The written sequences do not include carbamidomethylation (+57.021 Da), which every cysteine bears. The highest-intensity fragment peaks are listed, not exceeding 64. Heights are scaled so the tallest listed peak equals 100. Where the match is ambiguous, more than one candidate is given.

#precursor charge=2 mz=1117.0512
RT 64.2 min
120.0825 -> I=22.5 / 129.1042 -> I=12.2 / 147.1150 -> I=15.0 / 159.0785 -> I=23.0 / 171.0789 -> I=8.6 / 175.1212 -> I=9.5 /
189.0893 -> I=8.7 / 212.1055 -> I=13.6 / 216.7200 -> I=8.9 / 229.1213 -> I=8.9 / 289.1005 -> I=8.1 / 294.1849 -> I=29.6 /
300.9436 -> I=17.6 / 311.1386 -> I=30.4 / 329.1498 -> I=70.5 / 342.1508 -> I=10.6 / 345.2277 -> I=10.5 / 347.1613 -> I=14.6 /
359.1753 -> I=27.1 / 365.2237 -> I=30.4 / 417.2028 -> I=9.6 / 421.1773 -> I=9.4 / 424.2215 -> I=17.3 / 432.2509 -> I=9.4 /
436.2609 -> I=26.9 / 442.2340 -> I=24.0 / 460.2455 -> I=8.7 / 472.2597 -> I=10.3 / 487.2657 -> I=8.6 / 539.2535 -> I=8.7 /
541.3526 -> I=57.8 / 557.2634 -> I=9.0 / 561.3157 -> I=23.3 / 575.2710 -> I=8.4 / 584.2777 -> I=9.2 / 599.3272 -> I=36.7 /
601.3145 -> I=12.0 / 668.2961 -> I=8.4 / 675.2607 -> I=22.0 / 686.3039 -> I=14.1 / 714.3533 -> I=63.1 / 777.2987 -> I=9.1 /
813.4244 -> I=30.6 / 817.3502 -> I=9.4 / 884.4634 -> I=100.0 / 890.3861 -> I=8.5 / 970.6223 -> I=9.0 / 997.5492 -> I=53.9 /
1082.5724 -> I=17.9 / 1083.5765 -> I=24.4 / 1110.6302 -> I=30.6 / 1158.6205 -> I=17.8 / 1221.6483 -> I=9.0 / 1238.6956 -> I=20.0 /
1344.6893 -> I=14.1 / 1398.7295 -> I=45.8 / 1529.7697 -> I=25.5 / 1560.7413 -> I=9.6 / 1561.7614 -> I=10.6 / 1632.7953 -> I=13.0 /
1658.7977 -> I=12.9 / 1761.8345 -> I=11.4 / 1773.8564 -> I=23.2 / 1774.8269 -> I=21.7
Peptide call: SASTIDEMCQLIAVDYAAFK
Reliability: very likely
Modifications: only the fixed ones
Calculated mass: 2232.0443 Da
Matched intensity: 62%
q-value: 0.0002
Residues whose order the peaks leave open: S1-A2, S3-T4
Marked peaks:
* 120.0825 = immonium F
* 129.1042 = y1-H2O
* 147.1150 = y1
* 159.0785 = b2
* 171.0789 = ST-H2O internal
* 189.0893 = ST internal
* 229.1213 = ID internal
* 289.1005 = CQ internal
* 294.1849 = y2
* 329.1498 = b4-H2O
* 347.1613 = b4
* 365.2237 = y3
* 417.2028 = STID internal
* 421.1773 = DYAA internal
* 432.2509 = a5
* 436.2609 = y4
* 442.2340 = b5-H2O
* 460.2455 = b5
* 557.2634 = b6-H2O
* 575.2710 = b6
* 599.3272 = y5
* 686.3039 = b7-H2O
* 714.3533 = y6
* 813.4244 = y7
* 817.3502 = b8-H2O
* 884.4634 = y8
* 997.5492 = y9
* 1110.6302 = y10
* 1238.6956 = y11
* 1398.7295 = y12
* 1529.7697 = y13
* 1773.8564 = y15

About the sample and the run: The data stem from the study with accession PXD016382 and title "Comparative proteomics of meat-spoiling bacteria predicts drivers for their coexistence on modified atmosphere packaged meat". Conditions of this sample: material: bacterial cells; medium: meat simulation medium; time: exponential growth phase. Proteolysis: trypsin. Setup: Q Exactive HF-X, HCD.